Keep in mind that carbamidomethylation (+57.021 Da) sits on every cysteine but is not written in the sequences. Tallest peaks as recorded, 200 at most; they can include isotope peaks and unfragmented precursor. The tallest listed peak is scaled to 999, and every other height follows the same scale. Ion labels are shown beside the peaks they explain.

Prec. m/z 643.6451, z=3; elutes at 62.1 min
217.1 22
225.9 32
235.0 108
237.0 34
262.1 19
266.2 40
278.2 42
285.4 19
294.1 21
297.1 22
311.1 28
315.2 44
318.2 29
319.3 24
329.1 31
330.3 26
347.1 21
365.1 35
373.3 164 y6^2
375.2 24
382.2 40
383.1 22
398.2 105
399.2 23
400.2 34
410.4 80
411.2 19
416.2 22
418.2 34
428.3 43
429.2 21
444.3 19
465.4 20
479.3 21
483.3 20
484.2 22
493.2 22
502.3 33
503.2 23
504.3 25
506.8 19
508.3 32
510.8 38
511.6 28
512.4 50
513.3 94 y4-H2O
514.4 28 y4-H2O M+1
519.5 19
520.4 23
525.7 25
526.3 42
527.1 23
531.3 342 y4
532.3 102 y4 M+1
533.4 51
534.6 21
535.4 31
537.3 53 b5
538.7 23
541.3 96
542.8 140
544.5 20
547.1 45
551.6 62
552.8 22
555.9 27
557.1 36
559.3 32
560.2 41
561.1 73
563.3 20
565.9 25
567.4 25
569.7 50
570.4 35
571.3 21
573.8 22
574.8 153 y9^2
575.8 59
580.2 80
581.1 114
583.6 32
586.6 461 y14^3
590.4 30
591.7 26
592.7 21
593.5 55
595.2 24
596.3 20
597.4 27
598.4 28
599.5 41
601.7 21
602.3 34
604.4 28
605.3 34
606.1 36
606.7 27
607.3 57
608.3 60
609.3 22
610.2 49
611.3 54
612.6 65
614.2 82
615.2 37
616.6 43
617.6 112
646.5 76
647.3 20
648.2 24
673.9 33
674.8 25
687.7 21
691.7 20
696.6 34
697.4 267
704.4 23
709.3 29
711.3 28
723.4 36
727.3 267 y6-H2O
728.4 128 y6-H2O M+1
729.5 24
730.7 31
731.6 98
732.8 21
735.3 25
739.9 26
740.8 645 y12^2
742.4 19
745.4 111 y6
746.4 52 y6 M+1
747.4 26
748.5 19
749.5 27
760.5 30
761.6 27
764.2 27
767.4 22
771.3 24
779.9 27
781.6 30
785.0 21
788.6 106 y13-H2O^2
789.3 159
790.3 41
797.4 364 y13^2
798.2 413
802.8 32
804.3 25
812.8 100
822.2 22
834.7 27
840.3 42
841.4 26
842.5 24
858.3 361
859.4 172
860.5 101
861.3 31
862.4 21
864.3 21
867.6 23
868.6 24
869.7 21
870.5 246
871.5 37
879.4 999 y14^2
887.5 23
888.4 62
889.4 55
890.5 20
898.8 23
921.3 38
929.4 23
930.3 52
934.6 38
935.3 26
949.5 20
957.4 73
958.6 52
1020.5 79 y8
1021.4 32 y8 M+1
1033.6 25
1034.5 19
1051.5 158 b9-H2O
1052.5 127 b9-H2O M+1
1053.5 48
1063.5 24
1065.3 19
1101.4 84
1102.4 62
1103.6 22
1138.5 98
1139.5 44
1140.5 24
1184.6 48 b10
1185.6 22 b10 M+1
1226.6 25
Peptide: ATYNSIMKCDVDIRKD
Confidence in the match: almost certain, 99%
Modified residues: only the fixed ones
Elemental formula: C80H133N23O28S2
Matched intensity: 36%
Source protein: Actin (act1, P10989)
Position in protein: 277-292
Species: Schizosaccharomyces pombe
Measured neutral mass: 1927.913 Da
Order not fixed by the main ion series: A1-T2, I6-M7, C9-D10, V11-D12, I13-D16

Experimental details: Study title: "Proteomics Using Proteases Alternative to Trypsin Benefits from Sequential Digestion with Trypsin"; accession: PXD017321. The specimen is from Schizosaccharomyces pombe OY26. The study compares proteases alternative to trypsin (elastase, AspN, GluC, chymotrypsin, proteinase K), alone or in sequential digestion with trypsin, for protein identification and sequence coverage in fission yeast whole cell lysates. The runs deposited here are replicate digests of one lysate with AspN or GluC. Conditions of this sample: strain: oy26; material: whole cell lysate; extract: in-gel digest with GluC. Proteins were subjected to digestion with Glu-C. Spectra from LTQ Orbitrap Elite, fragmentation method CID. Fragments were measured at unit resolution, so match them within 0.5 m/z.